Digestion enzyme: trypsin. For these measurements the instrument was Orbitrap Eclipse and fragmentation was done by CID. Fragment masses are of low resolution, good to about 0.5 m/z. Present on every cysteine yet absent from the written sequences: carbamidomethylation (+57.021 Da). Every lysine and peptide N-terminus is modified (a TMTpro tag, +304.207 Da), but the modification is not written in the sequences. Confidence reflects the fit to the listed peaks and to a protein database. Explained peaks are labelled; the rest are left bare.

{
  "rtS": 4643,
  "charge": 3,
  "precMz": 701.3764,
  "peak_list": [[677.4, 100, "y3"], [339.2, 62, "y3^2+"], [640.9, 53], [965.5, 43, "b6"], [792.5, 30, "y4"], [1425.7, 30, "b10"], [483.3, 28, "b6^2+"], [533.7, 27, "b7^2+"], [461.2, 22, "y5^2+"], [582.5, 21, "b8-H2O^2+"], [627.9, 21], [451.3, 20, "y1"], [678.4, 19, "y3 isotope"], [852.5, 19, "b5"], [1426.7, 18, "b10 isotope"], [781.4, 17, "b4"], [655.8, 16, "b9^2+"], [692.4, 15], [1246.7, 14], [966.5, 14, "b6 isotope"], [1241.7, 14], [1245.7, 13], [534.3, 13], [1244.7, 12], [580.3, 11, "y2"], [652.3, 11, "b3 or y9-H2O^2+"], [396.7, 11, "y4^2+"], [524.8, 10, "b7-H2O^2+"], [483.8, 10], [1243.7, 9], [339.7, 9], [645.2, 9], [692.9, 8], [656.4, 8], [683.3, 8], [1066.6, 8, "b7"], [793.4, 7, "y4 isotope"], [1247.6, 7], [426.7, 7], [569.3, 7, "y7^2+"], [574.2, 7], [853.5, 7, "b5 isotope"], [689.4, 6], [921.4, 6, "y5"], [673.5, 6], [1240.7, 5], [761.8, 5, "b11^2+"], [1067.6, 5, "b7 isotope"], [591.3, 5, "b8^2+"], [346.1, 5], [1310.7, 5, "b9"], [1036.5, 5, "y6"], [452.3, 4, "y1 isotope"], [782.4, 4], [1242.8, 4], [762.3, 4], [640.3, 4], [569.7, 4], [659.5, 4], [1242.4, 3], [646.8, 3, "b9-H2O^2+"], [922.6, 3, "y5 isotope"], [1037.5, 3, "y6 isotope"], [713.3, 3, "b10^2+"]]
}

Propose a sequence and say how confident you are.
AYIEALTDEDPEK
Probability correct: 0.99